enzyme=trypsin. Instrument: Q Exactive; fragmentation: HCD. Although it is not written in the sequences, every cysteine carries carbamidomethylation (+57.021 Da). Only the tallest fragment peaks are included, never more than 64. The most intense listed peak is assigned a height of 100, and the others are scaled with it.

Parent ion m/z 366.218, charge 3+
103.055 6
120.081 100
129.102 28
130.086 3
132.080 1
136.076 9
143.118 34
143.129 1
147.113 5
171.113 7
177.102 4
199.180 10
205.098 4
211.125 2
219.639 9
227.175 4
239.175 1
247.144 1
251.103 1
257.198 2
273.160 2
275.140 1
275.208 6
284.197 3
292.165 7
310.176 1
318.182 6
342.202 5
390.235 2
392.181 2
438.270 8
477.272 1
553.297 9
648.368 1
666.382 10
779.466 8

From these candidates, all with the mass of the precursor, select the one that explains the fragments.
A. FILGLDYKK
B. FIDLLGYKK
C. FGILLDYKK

FGILLDYKK, option C.

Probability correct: 0.99
Fragment assignments: 120.081 immonium F; 143.118 GI-CO internal; 129.102 y1-H2O; 666.382 y5; 199.180 IL-CO internal; 136.076 immonium Y; 553.297 y4; 219.639 y3²⁺; 779.466 y6; 438.270 y3; 171.113 GI internal; 292.165 YK internal; 275.208 y2; 318.182 b3; 147.113 y1; 342.202 LLD internal; 205.098 b2; 177.102 a2; 227.175 IL internal; 130.086 y1-NH3; 284.197 GIL internal; 211.125 y3-NH3²⁺; 390.235 y6²⁺; 257.198 y2-H2O; 392.181 LDY internal; 648.368 y5-H2O